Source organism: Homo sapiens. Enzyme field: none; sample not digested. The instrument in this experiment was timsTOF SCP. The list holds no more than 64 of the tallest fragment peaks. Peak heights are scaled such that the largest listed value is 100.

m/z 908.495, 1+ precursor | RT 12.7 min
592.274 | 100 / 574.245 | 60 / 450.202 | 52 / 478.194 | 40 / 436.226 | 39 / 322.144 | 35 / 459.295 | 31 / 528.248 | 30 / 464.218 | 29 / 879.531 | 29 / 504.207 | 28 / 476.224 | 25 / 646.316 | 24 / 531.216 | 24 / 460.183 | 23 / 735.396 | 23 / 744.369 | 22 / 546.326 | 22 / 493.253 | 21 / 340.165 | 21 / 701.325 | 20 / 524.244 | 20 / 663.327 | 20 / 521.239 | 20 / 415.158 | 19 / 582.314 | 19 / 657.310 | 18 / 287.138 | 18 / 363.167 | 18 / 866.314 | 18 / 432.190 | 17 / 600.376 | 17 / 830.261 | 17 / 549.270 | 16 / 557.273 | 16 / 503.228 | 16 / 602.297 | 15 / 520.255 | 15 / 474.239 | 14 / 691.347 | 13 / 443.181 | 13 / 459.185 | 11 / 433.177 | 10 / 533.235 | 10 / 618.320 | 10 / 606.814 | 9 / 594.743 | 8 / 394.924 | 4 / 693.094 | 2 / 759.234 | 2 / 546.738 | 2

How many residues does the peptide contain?
9 amino acid residues.

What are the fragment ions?
322.144 [int(YSA)]; 363.167 [b3]; 432.190 [b4-H2O]; 433.177 [b4-NH3]; 450.202 [b4]; 459.295 [y5]; 503.228 [b5-H2O]; 504.207 [b5-NH3]; 521.239 [b5]; 546.326 [y6]; 592.274 [b6]; 691.347 [b7]; 744.369 [b8-H2O]

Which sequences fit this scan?
AQYSAAVAK [high]

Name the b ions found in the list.
b3, b4, b5, b6 and b7.

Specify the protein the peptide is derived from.
Inter-alpha-trypsin inhibitor heavy chain H4 (ITIH4, Q14624), residues 103 to 111.